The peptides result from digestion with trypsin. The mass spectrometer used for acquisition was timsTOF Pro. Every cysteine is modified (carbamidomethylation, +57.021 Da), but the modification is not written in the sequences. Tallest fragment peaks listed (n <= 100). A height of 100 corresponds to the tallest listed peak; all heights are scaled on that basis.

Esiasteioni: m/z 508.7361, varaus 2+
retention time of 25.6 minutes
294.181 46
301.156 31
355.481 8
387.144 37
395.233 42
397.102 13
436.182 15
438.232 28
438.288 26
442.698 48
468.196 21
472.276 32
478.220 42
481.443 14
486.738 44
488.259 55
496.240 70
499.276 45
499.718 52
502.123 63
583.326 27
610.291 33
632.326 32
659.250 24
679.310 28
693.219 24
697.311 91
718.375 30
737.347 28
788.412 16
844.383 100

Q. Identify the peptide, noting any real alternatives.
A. TAFSNSDFK - almost certain

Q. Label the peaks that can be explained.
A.
mz,ion
294.181,y2
436.182,int(FSNS)
496.240,y4
679.310,y6-H2O
697.311,y6
844.383,y7

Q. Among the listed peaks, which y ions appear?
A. y2, y4, y6 and y7.

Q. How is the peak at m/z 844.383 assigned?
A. Assignment for m/z 844.383: y7, i.e. the last 7 residues (FSNSDFK), charge 1+.

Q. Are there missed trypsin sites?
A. No missed sites.

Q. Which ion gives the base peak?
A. m/z 844.383 is identified as y7, representing the last 7 residues (FSNSDFK), charge 1+.